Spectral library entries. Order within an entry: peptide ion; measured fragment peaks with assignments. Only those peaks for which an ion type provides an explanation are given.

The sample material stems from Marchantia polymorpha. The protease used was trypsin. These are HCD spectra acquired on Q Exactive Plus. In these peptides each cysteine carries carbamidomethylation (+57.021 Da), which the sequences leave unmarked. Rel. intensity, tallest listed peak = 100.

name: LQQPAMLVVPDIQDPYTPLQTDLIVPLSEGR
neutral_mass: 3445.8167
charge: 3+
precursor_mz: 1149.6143
mz: [175.118, 213.086, 232.140, 242.149, 261.121, 326.170, 339.202, 362.169, 370.206, 413.218, 448.212, 454.227, 512.288, 555.275, 569.254, 611.357, 640.343, 658.349, 669.335, 739.411, 757.415, 769.432, 782.423, 819.952, 852.496, 853.497, 870.501, 881.487, 950.004, 963.526, 980.557, 983.583, 1098.612, 1199.659, 1234.135, 1327.708, 1537.851, 1899.026]
intensity: [4, 5, 8, 8, 4, 5, 6, 6, 5, 8, 5, 7, 13, 6, 21, 13, 6, 100, 8, 5, 39, 11, 10, 5, 3, 4, 16, 22, 4, 4, 29, 10, 8, 13, 15, 7, 35, 10]
assignment: ["y1", "internal PD", "y2", "b2", "internal PY", "internal PDI", "internal PLQ", "internal PYT", "b3", "internal PAML", "y4", "internal PDIQ", "internal PAMLV", "internal PLQTD", "internal PDIQD", "internal PAMLVV", "y6-18", "y6", "b6", "y7-18", "y7", "y14^2", "b7", "y15^2", "y8-18", "a8", "y8", "b8", "y17^2", "b9-17", "b9", "y9", "y10", "y11", "y22^2", "y12", "y14", "y17"]
Confidence in the match: firm, 99%